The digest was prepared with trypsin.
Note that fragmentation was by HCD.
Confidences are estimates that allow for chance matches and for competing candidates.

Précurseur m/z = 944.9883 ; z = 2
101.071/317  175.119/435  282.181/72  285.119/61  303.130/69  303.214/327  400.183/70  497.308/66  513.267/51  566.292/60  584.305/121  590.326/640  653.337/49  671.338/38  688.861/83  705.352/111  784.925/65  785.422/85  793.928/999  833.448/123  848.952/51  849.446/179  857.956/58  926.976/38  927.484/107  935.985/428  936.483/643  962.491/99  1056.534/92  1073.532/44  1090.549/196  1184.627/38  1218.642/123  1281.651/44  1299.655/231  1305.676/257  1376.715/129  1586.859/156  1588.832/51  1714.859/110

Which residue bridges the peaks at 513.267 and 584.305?
The step is 71.038; alanine (A) has residue mass 71.037 and matches it.

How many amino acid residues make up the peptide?
Number of residues: 17.

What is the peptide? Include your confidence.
{"SSQPLASKQEKDGTEKR": 0.99}

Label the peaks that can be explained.
101.071: imm(Q) | 175.119: y_1 | 282.181: PLA internal | 285.119: b_3-H2O | 303.130: b_3 | 303.214: y_2 | 400.183: b_4 | 497.308: PLASK internal | 513.267: b_5 | 566.292: b_6-H2O | 584.305: b_6 | 590.326: y_5 | 653.337: y_11++ | 671.338: b_7 | 688.861: y_12++ | 705.352: y_6 | 784.925: y_14-H2O++ | 785.422: y_14-NH3++ | 793.928: y_14++ | 833.448: y_7 | 848.952: y_15-H2O++ | 849.446: y_15-NH3++ | 857.956: y_15++ | 927.484: b_9 | 935.985: parent-H2O++ | 936.483: parent-NH3++ | 962.491: y_8 | 1056.534: b_10 | 1073.532: y_9-NH3 | 1090.549: y_9 | 1184.627: b_11 | 1218.642: y_10 | 1281.651: b_12-H2O | 1299.655: b_12 | 1305.676: y_11 | 1376.715: y_12 | 1586.859: y_14 | 1714.859: b_16

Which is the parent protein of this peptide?
High mobility group protein HMG-I/HMG-Y (HMGA1, P17096), residues 8 to 24.

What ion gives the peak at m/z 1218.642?
At m/z 1218.642 the ion is y_10, which denotes the last 10 residues (KQEKDGTEKR), charge 1+.